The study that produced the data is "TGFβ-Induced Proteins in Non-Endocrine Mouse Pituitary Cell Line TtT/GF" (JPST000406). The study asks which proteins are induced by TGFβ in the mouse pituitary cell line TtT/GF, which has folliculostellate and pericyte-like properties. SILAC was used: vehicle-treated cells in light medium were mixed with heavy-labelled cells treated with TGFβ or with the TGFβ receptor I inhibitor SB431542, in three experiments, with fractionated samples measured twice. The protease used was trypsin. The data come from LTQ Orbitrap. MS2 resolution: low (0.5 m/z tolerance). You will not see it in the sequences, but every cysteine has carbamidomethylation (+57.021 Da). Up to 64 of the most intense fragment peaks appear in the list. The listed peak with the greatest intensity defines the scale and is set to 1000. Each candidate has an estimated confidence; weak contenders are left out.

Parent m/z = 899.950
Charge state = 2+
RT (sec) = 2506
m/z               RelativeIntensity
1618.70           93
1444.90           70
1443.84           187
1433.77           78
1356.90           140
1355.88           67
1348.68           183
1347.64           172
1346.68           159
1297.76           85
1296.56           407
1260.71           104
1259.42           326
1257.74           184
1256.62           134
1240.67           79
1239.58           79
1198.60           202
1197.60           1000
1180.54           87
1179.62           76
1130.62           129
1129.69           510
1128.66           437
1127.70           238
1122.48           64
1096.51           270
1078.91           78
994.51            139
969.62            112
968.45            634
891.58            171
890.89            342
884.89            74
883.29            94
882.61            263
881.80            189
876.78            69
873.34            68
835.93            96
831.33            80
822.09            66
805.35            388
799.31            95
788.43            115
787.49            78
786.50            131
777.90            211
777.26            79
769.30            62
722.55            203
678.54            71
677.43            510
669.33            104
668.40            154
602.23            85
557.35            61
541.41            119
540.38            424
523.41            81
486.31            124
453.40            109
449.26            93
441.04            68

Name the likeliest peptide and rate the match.
GAVQFVTQYQHSSGQR(+6.02) (firm)

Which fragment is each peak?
{"y4": 453.40, "y5": 540.38, "y6": 677.43, "y7": 805.35, "y8": 968.45, "y9": 1096.51, "y10": 1197.60, "y11": 1296.56, "y12": 1443.84, "y12++": 722.55, "y13++": 786.50, "y14++": 835.93, "b6": 602.23, "b8": 831.33, "b9": 994.51, "b10": 1122.48, "b11": 1259.42, "b12": 1346.68, "b13": 1433.77, "b15": 1618.70, "y5-NH3": 523.41, "y7-NH3": 788.43, "y10-H2O": 1179.62, "y10-NH3": 1180.54, "b5-NH3": 486.31, "precursor-H2O++": 890.89, "y5 M+1": 541.41, "y6 M+1": 678.54, "y8 M+1": 969.62, "y10 M+1": 1198.60, "y11 M+1": 1297.76, "y12 M+1": 1444.90}